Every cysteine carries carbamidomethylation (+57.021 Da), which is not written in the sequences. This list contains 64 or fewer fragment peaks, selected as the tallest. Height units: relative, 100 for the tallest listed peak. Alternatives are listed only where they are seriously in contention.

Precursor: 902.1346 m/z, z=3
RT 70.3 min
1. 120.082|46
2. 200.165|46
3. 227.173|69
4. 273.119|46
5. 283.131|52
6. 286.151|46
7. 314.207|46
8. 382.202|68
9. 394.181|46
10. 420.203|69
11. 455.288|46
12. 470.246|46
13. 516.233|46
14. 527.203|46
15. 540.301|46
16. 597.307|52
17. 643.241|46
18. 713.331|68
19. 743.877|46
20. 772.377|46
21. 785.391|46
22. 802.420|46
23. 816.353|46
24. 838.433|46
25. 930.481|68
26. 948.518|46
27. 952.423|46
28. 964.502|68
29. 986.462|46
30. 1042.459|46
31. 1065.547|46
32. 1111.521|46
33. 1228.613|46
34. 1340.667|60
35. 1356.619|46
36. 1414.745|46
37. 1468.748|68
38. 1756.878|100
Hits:
#1 ILEVYTTQPGVQFYTGNFLDGTLK (probable)
Modifications: none; Chemical formula: C126H190N28O38; Calculated mass: 2703.3796 Da; Precursor mass error: +0.9 ppm; Backbone bonds with an ion: 6 of 23; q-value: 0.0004; Protein match: Galactose mutarotase (Galm, Q8K157); Residues: 268-291; Species: Mus musculus; Stretches of unproven order: E3-V4, Y5-Q8, P9-F13, G16-K24
Marked peaks: {"964.502": "y9", "1065.547": "y10", "1228.613": "y11", "1756.878": "y16", "227.173": "b2", "455.288": "b4", "802.420": "b7-H2O", "930.481": "b8-H2O", "273.119": "TGN internal", "120.082": "F immonium"}

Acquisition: The sample originates from Mus musculus. Sample details: material: liver. Digestion enzyme: trypsin. The instrument in this experiment was TripleTOF 5600.